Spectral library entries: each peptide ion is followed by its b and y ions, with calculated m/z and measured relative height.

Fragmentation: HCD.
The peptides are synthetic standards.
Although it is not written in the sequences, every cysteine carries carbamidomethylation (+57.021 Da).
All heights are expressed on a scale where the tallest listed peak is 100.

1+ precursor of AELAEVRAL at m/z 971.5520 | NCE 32
458.309	100 "y_4"
771.472	72 "y_7"
769.420	49 "b_7"
314.171	45 "b_3"
514.251	41 "b_5"
385.208	23 "b_4"
201.087	22 "b_2"
840.457	16 "b_8"
359.240	12 "y_3"
613.319	11 "b_6"
658.388	11 "y_6"
587.351	6 "y_5"

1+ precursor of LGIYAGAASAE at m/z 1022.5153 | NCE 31
284.197	100 "b_3"
646.356	85 "b_7"
717.393	49 "b_8"
306.130	47 "y_3"
575.319	41 "b_6"
518.297	36 "b_5"
377.167	31 "y_4"
148.060	27 "y_1"
219.098	25 "y_2"
739.326	24 "y_8"
804.425	22 "b_9"
447.260	20 "b_4"
171.113	8 "b_2"
448.204	7 "y_5"
875.462	7 "b_10"

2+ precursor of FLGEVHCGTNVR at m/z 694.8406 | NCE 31
843.389	100 "y_7"
564.764	72 "y_10(2+)"
706.330	71 "y_6"
1128.521	70 "y_10"
422.198	54 "y_7(2+)"
942.457	42 "y_8"
621.306	39 "y_11(2+)"
546.299	37 "y_5"
471.732	27 "y_8(2+)"
261.160	24 "b_2"
447.224	17 "b_4"
175.119	16 "y_1"
318.181	15 "b_3"
683.351	12 "b_6"
1071.500	7 "y_9"
536.254	6 "y_9(2+)"
388.230	4 "y_3"
1241.606	4 "y_11"

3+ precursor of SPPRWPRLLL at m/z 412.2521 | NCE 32
525.832	100 "y_8(2+)"
574.359	16 "y_9(2+)"
797.503	7 "y_6"
611.424	6 "y_5"
132.102	4 "y_1"
185.092	4 "b_2"
439.243	3 "b_7(2+)"
245.186	2 "y_2"
477.306	2 "y_7(2+)"
495.785	1 "b_8(2+)"

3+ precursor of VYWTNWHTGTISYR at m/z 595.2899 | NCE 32
761.365	100 "y_12(2+)"
797.415	90 "y_7"
934.474	79 "y_8"
668.326	69 "y_11(2+)"
696.367	53 "y_6"
263.139	30 "b_2"
842.897	27 "y_13(2+)"
617.802	26 "y_10(2+)"
467.741	25 "y_8(2+)"
1120.553	20 "y_9"
560.780	19 "y_9(2+)"
425.214	17 "y_3"
1234.596	12 "y_10"
175.119	10 "y_1"
538.298	8 "y_4"
639.346	7 "y_5"
1335.644	5 "y_11"
338.182	3 "y_2"

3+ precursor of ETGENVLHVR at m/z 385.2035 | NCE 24
462.257	100 "y_8(2+)"
524.330	58 "y_4"
411.246	49 "y_3"
369.224	42 "y_6(2+)"
274.187	13 "y_2"
433.746	13 "y_7(2+)"
737.442	13 "y_6"
262.669	10 "y_4(2+)"
623.399	10 "y_5"
175.119	9 "y_1"
312.203	9 "y_5(2+)"
512.780	9 "y_9(2+)"
206.127	6 "y_3(2+)"
231.098	3 "b_2"
288.119	1 "b_3"

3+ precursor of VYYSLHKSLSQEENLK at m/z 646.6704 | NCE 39
147.113	100 "y_1"
1047.532	64 "y_9"
263.139	58 "b_2"
260.197	46 "y_2"
1175.627	42 "y_10"
374.240	36 "y_3"
503.282	36 "y_4"
847.416	36 "y_7"
656.846	30 "y_11(2+)"
632.325	27 "y_5"
960.500	19 "y_8"
760.384	10 "y_6"
1312.686	10 "y_11"
838.436	9 "y_14(2+)"
756.904	7 "y_13(2+)"
588.317	6 "y_10(2+)"
763.377	6 "b_6"

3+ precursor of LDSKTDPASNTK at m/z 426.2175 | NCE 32
617.325	100 "y_6"
449.235	40 "y_4"
833.400	38 "y_8"
582.281	31 "y_11(2+)"
520.273	21 "y_5"
524.767	18 "y_10(2+)"
248.160	17 "y_2"
309.166	17 "y_6(2+)"
732.352	14 "y_7"
147.113	13 "y_1"
481.251	13 "y_9(2+)"
229.118	12 "b_2"
362.203	12 "y_3"
660.320	11 "b_6"
330.664	5 "b_6(2+)"

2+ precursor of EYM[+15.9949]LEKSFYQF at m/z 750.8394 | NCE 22
294.145	100 "y_2"
1207.534	88 "b_9"
668.300	69 "b_10(2+)"
1208.566	65 "y_9"
1044.471	64 "b_8"
1061.530	61 "y_8"
948.446	58 "y_7"
819.404	53 "y_6"
166.086	51 "y_1"
440.149	38 "b_3"
682.275	35 "b_5"
457.208	32 "y_3"
604.277	31 "y_4"
604.786	25 "y_9(2+)"
293.113	18 "b_2"
553.233	18 "b_4"
897.402	17 "b_7"
1335.593	14 "b_10"
522.739	7 "b_8(2+)"
686.318	7 "y_10(2+)"
810.370	7 "b_6"
691.309	6 "y_5"

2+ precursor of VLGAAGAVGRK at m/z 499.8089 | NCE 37
786.458	100 "y_9"
658.399	44 "y_7"
587.362	38 "y_6"
270.181	23 "b_3"
213.160	21 "b_2"
393.733	11 "y_9(2+)"
329.703	10 "y_7(2+)"
729.437	10 "y_8"
899.542	10 "y_10"
450.275	9 "y_10(2+)"
360.235	7 "y_3"
294.185	5 "y_6(2+)"
365.222	5 "y_8(2+)"
459.304	5 "y_4"
341.218	3 "b_4"
147.113	1 "y_1"
265.674	1 "y_5(2+)"

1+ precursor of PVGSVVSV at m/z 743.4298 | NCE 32
440.250	100 "b_5"
341.182	97 "b_4"
254.150	54 "b_3"
539.319	48 "b_6"
197.128	43 "b_2"
626.351	12 "b_7"
205.118	8 "y_2"
304.187	8 "y_3"
547.309	2 "y_6"

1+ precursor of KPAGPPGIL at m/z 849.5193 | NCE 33
496.313	100 "y_5"
721.424	30 "y_8"
553.334	28 "y_6"
718.425	27 "b_8"
451.266	17 "b_5"
399.260	15 "y_4"
297.192	8 "b_3"
354.214	8 "b_4"
226.155	7 "b_2"
605.341	7 "b_7"
548.319	3 "b_6"
624.372	2 "y_7"

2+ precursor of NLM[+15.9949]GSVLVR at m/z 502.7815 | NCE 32
630.393	100 "y_6"
777.429	61 "y_7"
175.119	21 "y_1"
228.134	18 "b_2"
387.271	18 "y_3"
573.372	14 "y_5"
486.340	12 "y_4"
274.187	8 "y_2"
375.170	6 "b_3"
445.760	6 "y_8(2+)"

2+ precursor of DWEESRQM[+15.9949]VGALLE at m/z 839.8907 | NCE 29
261.145	100 "y_2"
653.280	97 "b_11(2+)"
617.761	79 "b_10(2+)"
1305.553	46 "b_11"
302.114	35 "b_2"
539.717	30 "b_8(2+)"
148.060	25 "y_1"
1177.494	22 "b_9"
709.822	20 "b_12(2+)"
1078.426	17 "b_8"
431.156	15 "b_3"
589.251	15 "b_9(2+)"
1418.637	14 "b_12"
374.229	12 "y_3"
803.332	10 "b_6"
931.390	10 "b_7"
1119.583	8 "y_10"
1234.516	8 "b_10"
466.199	5 "b_7(2+)"
766.364	5 "b_13(2+)"
1248.625	5 "y_11"
560.199	4 "b_4"
601.356	4 "y_6"
1032.551	4 "y_9"
502.287	3 "y_5"
1377.668	3 "y_12"
445.266	2 "y_4"